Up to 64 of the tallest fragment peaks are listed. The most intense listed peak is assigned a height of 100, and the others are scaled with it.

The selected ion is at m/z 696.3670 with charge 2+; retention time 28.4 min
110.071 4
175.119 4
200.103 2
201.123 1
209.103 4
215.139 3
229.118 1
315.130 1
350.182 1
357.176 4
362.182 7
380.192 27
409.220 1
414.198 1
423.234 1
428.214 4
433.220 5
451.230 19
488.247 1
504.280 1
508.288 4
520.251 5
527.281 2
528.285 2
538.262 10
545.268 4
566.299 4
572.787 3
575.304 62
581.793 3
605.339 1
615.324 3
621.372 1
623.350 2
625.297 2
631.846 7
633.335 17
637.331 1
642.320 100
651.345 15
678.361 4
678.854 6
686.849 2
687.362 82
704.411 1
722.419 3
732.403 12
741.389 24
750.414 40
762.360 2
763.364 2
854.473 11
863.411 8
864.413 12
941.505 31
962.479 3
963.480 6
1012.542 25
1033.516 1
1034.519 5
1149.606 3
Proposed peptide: EIHASLVPGPSER, 0.99
Elemental formula: C60H98N18O20 | Cleavages seen: 10 of 12 | Measured neutral mass: 1390.719 Da | Order not shown by the fragments: P10-E12
Explained peaks: 110.071 -> imm H, 175.119 -> y1, 201.123 -> internal SL, 209.103 -> internal HA, 215.139 -> a2, 362.182 -> b3-18, 380.192 -> b3, 409.220 -> internal IHAS, 423.234 -> a4, 433.220 -> b4-18, 451.230 -> b4, 488.247 -> y4, 520.251 -> b5-18, 538.262 -> b5, 545.268 -> y5, 566.299 -> y11-18^2, 575.304 -> y11^2, 623.350 -> a6, 625.297 -> y6-17, 631.846 -> y12^2, 633.335 -> b6-18, 642.320 -> y6, 651.345 -> b6, 687.362 -> p-18^2, 722.419 -> a7, 732.403 -> b7-18, 741.389 -> y7, 750.414 -> b7, 854.473 -> y8, 941.505 -> y9, 1012.542 -> y10, 1149.606 -> y11

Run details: Experimental condition: run type: standard. How were the ions fragmented? By HCD. Origin: chemical peptide synthesis.